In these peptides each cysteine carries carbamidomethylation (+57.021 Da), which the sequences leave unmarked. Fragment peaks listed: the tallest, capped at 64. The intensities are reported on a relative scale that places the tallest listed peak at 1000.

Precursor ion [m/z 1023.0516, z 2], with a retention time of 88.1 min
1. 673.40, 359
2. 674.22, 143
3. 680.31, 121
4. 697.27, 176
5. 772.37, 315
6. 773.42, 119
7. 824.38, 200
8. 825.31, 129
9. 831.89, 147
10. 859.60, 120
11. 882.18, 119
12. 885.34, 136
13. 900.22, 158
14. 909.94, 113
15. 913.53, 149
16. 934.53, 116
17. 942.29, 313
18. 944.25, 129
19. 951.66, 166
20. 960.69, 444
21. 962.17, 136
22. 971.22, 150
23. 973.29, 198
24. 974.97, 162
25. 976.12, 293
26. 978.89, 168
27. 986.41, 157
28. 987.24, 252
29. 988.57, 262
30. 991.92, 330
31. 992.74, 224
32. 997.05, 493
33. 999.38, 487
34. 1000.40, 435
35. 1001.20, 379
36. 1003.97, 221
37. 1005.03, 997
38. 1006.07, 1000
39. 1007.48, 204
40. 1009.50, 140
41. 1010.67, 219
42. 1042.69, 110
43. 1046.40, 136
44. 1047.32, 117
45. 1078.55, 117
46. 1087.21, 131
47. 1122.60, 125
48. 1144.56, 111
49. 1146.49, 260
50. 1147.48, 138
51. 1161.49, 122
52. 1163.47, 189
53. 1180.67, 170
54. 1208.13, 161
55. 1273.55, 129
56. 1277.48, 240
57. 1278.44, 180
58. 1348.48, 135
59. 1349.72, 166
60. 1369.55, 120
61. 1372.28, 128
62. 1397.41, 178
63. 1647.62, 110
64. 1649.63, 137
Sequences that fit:
* AVLNPMAAMFGGIVGQEVLK (confident, 99%)
Molecular formula: C92H153N23O25S2; Calculated monoisotopic mass: 2044.0849 Da; Backbone bonds with an ion: 9 of 19; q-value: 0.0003; Observed mass: 2044.089 Da; Order not fixed by the main ion series: A1-N4, P5-A7, G15-K20
Identified fragments: 999.38 y10 | 673.40 y6 | 772.37 y7 | 942.29 y9 | 1146.49 y11 | 1277.48 y12 | 824.38 y16++ | 1278.44 y12 iso1 | 697.27 b7 | 674.22 y6 iso1 | 1147.48 y11 iso1 | 885.34 y8 | 1046.40 b10 | 1348.48 y13 | 1273.55 b13 | 680.31 b7-NH3 | 882.18 b9-NH3 | 773.42 y7 iso1 | 1647.62 y16

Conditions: Enzyme used for proteolysis: trypsin. Spectra were acquired by CID fragmentation. MS2 resolution: low (0.5 m/z tolerance).